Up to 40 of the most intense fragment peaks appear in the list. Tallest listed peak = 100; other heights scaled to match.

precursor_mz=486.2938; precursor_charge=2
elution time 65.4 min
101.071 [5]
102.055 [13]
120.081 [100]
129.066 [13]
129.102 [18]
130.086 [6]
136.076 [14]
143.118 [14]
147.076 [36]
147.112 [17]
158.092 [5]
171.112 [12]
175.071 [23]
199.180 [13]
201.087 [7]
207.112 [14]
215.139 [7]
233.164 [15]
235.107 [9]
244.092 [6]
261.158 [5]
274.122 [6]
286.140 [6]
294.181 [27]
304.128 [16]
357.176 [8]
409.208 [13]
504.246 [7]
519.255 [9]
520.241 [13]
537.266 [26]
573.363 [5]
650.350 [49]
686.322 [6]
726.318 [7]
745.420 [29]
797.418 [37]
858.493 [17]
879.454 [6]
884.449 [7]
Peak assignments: Imm-E (102.055), y(1)-H2O (129.102), y(1)-NH3 (130.086), a(2) (143.118), y(1) (147.112), b(2) (171.112), b(3) (286.140), y(5) (573.363), y(8) (858.493)
Likeliest peptide: LGDIAIIEK (90%)
Elemental formula: C44H78N10O14
Calculated monoisotopic mass: 970.5699 Da
Mass error: +3.2 ppm
Intensity explained: 17%
Bond coverage: 5 of 8
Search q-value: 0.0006
Residues the ladder does not order: A5-E8
Probably co-isolated: SSFLQDFK (2+), giving b(2) (175.071), y(2) (294.181), y(3) (409.208), y(4) (537.266), y(5) (650.350), y(6) (797.418), y(7) (884.449)

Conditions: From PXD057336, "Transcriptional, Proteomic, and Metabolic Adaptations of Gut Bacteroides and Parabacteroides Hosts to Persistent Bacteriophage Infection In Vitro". Enzyme used for proteolysis: trypsin. Run on Orbitrap Exploris 480, fragmented with HCD.